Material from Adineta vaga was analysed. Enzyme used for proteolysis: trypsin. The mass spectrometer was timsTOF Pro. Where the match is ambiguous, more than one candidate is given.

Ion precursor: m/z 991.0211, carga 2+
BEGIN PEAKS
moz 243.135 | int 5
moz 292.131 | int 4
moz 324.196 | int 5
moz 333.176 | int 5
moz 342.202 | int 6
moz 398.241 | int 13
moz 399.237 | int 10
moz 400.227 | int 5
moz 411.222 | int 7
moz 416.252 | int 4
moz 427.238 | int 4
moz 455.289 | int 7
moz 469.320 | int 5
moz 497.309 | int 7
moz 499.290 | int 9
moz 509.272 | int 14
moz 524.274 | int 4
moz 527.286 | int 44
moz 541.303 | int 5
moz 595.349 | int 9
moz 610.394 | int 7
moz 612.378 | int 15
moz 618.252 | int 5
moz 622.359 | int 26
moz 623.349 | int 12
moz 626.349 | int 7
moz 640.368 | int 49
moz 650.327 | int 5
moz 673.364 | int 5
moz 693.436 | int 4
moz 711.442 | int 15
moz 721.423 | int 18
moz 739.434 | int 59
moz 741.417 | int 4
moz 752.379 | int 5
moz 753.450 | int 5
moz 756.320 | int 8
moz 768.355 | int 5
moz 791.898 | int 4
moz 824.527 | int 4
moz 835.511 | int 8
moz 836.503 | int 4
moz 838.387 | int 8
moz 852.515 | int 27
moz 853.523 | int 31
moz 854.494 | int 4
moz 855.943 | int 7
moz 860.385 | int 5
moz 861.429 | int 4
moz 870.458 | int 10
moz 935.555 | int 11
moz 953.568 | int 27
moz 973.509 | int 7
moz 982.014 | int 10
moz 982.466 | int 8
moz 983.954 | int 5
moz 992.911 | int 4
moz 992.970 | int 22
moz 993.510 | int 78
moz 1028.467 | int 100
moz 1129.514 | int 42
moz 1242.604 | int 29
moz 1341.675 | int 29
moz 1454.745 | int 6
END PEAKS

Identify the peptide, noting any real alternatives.
ELVGQIVLTPYNNETYK 0.99

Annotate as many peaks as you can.
- b2, 243.14
- b3-H2O, 324.20
- b3, 342.20
- internal-LVGQ, 398.24
- y3, 411.22
- a5, 499.29
- b5-H2O, 509.27
- b5, 527.29
- internal-PYNNE, 618.25
- b6-H2O, 622.36
- b6-NH3, 623.35
- b6, 640.37
- a7, 711.44
- b7-H2O, 721.42
- b7, 739.43
- y6, 768.36
- y13²⁺, 791.90
- a8, 824.53
- b8, 852.52
- y15-NH3²⁺, 861.43
- b9-H2O, 935.56
- b9, 953.57
- precursor-H2O²⁺, 982.01
- y8, 1028.47
- y9, 1129.51
- y10, 1242.60
- y11, 1341.68
- y12, 1454.75

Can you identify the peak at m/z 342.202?
The ion b3 accounts for m/z 342.202: the first 3 residues (ELV), charge 1+.